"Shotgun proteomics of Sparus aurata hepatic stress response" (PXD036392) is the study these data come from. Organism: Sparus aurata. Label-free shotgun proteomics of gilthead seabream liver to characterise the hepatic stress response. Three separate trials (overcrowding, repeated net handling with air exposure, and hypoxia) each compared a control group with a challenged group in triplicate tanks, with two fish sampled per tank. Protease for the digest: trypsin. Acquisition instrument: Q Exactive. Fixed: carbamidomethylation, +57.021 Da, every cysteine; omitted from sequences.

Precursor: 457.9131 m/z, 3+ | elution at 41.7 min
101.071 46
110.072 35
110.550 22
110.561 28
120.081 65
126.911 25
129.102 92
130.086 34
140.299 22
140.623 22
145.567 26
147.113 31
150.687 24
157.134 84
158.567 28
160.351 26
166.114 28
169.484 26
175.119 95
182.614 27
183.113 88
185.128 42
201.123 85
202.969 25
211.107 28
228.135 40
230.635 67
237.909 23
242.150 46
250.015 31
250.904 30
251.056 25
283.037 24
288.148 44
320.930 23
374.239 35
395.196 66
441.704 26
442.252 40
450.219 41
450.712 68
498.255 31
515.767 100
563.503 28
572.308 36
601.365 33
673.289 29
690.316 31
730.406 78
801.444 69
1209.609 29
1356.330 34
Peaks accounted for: 175.12 is y1+; 166.11 is y2++; 230.64 is y3++; 288.15 is y4++; 690.32 is y5+; 395.20 is y6++; 515.77 is y8++; 572.31 is y9++; 442.25 is y3-H2O+; 673.29 is y5-NH3+; 450.22 is y7-H2O++; 450.71 is y7-NH3++; 211.11 is b2-H2O+; 201.12 is a2+; 101.07 is Q immonium
Assignment: EVILQVDDERR
P(correct): 99%
Molecular formula: C57H98N18O21; Calculated monoisotopic mass: 1370.7154 Da; Mass error: +1.5 ppm; Intensity explained: 37%; Backbone bonds with an ion: 8 of 10; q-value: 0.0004; Protein's organism: Sparus aurata; Residues the ladder does not order: E1-V2, L4-Q5